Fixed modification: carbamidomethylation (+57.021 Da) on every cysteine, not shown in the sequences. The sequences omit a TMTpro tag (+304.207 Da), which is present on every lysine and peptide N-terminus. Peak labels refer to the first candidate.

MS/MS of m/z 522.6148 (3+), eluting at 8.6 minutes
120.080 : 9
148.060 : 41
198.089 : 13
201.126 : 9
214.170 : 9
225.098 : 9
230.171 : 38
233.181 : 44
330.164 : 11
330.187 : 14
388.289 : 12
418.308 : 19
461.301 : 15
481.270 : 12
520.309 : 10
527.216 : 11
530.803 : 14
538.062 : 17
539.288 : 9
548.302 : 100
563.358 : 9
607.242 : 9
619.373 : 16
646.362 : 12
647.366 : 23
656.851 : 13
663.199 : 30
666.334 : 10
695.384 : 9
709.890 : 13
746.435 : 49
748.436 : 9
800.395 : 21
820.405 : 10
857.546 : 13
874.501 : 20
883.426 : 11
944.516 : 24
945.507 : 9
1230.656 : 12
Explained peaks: {"y1 +E": 148.060, "y8": 820.405, "b2 +EN": 548.302, "b3 +V": 647.366, "b4 +V": 746.435, "b5 +Q": 874.501, "b6-NH3": 944.516, "b9-H2O": 1230.656, "a2": 520.309, "a3": 619.373}
Assignment: ENVVQSVTSVAE
Reliability: 0.80
Not ruled out: another sequence or form [0.20]
Observed mass: 1564.823 Da

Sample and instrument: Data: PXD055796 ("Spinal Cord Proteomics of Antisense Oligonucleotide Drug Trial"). organism=Homo sapiens. Experimental condition: run type: fraction series; material: spinal cord tissue; extract: high-pH reversed-phase peptide fraction; fraction: 54. The enzyme used for digestion was trypsin. Precursors were fragmented using HCD; instrument: Orbitrap Astral.